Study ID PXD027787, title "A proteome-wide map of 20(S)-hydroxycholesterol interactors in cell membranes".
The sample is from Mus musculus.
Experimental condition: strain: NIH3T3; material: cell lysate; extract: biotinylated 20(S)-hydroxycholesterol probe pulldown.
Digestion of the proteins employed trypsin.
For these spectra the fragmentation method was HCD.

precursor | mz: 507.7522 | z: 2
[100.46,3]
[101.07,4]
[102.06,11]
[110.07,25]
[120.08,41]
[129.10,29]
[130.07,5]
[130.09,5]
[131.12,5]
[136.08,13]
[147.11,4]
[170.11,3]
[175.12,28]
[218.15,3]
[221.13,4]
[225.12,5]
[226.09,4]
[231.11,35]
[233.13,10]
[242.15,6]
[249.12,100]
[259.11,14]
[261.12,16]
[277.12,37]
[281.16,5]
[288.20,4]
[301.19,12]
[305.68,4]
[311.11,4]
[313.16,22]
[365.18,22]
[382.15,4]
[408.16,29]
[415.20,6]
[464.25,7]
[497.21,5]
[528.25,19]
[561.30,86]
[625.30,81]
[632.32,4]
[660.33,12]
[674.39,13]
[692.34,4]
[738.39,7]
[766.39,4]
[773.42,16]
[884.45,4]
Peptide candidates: {"EFIPYM[Oxidation]AK": 0.99}
PTMs: oxidation on M6
Chemical formula: C48H71N9O13S
Precursor error: +0.6 ppm
Share of listed intensity explained: 76%
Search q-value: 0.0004
Order not shown by the fragments: E1-F2
Ion assignments: a1 (102.06), Imm-F (120.08), y1-H2O (129.10), y1-NH3 (130.09), Imm-Y (136.08), y1 (147.11), y2 (218.15), internal PY-CO (233.13), a2 (249.12), b2-H2O (259.11), internal PY (261.12), b2 (277.12), y5-CH4SO++ (281.16), y3-CH4SO (301.19), internal YM[Oxidation] (311.11), y5++ (313.16), y3 (365.18), internal YM[Oxidation]A (382.15), internal PYM[Oxidation] (408.16), y4-CH4SO (464.25), y4 (528.25), y5-CH4SO (561.30), y5 (625.30), y6-CH4SO (674.39), y6 (738.39)